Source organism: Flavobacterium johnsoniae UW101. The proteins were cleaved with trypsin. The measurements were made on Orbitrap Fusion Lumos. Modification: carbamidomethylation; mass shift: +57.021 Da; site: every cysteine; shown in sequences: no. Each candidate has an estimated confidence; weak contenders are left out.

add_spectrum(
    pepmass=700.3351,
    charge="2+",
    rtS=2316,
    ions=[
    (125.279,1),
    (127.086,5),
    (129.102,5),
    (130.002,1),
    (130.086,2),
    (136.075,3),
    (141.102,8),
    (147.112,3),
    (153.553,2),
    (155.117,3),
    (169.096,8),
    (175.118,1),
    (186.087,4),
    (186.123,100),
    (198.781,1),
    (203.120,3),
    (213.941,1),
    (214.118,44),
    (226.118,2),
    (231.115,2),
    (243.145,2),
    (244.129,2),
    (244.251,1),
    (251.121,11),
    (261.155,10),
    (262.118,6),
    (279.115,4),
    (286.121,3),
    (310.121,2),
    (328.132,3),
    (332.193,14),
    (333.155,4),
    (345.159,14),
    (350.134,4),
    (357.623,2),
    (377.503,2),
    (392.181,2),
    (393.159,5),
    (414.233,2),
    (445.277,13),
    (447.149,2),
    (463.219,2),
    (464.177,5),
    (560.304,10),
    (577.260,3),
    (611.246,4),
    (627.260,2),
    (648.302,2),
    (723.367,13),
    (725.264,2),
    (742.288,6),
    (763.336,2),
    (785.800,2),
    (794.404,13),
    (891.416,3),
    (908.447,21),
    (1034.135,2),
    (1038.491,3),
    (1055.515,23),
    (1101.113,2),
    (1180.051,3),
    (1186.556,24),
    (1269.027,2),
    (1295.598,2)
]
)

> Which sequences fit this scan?
NVMFNAYDIANK
Chance of being right: 0.99

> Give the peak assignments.
y1-H2O at 129.102, y1-NH3 at 130.086, immonium Y at 136.075, y1 at 147.112, int NA at 186.087, a2 at 186.123, int VM-CO at 203.120, b2 at 214.118, int VM at 231.115, y2-H2O at 243.145, y2-NH3 at 244.129, int MF-CO at 251.121, y2 at 261.155, int FN at 262.118, int MF at 279.115, b3-NH3 at 328.132, y3 at 332.193, int FNA at 333.155, b3 at 345.159, int AYD at 350.134, int YDI at 392.181, int MFN at 393.159, y4 at 445.277, int AYDI at 463.219, int NAYD at 464.177, y5 at 560.304, y6 at 723.367, y7 at 794.404, y8-NH3 at 891.416, y8 at 908.447, y9-NH3 at 1038.491, y9 at 1055.515, y10 at 1186.556

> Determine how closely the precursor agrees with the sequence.
The expected m/z is 700.3374, making the error -3.2 ppm.

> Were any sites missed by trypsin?
There are none.

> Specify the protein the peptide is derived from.
RagB/SusD domain protein (Fjoh_4558, A5FB66), residues 114 to 125.